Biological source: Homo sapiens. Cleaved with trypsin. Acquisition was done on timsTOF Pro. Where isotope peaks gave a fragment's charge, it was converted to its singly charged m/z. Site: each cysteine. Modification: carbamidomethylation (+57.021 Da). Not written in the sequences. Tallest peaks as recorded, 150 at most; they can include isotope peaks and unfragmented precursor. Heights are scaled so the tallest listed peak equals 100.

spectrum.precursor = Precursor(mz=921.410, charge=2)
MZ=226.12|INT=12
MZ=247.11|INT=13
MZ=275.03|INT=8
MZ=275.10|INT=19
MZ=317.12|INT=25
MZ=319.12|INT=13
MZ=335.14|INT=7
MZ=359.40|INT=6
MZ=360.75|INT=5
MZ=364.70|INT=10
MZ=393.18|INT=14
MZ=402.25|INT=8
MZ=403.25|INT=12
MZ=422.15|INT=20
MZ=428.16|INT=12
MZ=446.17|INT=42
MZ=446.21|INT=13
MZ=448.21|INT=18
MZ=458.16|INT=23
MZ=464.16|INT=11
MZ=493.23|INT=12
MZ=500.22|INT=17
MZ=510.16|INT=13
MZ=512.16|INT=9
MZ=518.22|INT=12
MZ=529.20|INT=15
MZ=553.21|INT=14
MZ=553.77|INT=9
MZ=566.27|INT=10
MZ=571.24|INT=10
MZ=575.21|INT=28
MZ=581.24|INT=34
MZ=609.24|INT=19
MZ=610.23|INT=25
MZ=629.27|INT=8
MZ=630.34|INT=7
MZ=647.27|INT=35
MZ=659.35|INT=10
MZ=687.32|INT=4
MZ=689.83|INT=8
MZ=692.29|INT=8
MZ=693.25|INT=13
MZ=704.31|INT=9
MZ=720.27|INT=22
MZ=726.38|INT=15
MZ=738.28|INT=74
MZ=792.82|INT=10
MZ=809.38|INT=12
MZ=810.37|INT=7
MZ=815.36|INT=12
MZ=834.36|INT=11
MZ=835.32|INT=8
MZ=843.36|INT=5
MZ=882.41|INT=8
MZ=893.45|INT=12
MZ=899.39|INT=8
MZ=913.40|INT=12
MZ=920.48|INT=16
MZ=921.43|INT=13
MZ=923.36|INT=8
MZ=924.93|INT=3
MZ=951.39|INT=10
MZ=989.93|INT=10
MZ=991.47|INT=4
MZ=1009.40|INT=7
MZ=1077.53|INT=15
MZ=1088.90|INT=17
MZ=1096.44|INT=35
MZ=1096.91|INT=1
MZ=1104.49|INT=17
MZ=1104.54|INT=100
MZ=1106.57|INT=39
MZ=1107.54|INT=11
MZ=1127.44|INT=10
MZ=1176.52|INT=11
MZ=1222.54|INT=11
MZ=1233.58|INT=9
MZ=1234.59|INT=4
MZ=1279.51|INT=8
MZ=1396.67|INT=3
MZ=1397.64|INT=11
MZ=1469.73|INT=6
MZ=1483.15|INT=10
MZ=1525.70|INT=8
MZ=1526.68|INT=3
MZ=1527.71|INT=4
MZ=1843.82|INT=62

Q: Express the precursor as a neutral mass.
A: 1840.805 Da, which is the difference m/z − 1.00728 multiplied by 2.

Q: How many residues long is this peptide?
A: The peptide has 15 residues.

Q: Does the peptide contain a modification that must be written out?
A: None.

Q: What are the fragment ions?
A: b3 (317.12), y3 (402.25), b4-H2O (428.16), b4 (446.17), a5 (581.24), b5 (609.24), y5 (659.35), y11-H2O(2+) (689.83), b6-H2O (720.27), b6 (738.28), b7 (835.32), y7 (893.45), b9 (1096.44), y9 (1104.54), y10 (1233.58), y11 (1396.67), y12 (1525.70)

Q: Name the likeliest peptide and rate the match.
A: {"GCVEYEPNFSQEVQR": "98%"}